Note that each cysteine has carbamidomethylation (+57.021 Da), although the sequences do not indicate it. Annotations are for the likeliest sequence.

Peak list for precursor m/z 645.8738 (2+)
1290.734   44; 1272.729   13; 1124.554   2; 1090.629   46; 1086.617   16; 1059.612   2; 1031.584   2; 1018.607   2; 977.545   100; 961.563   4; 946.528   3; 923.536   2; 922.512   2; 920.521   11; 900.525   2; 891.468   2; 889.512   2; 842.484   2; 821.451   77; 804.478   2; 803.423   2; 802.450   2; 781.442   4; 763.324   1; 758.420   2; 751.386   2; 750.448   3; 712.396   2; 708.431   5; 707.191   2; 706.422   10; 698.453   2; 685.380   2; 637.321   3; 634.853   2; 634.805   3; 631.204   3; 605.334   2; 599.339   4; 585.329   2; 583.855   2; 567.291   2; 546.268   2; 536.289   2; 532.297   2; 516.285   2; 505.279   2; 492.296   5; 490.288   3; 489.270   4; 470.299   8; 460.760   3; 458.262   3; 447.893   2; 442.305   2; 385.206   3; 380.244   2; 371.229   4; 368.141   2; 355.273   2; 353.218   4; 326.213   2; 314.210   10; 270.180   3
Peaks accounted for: int. IGV = 270.180; b3 = 314.210; b4-H2O = 353.218; b4 = 371.229; int. IGVD = 385.206; a5 = 442.305; y7++ = 460.760; b5 = 470.299; y8++ = 489.270; y4 = 492.296; b6 = 585.329; y5 = 706.422; b7-H2O = 781.442; y6 = 821.451; y7 = 920.521; b8 = 946.528; y8 = 977.545; b9 = 1059.612; y9 = 1090.629
ID: SLIGVDK(hib)FLGR - 90%
Chemical formula: C59H99N15O17; Intensity explained: 64%; Protein match: Rab11 family-interacting protein 5 (Rab11fip5, Q8R361); Protein's organism: Mus musculus; Order taken from the database: S1-L2, G10-R11

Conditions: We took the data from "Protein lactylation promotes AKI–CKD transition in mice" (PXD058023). The material is from Mus musculus. Sample details: material: kidney. Peptides were generated by digestion with trypsin. Measurements were performed with timsTOF Pro as the instrument. The peak lists were processed by MaxQuant, which moves fragments of known charge to their 1+ m/z.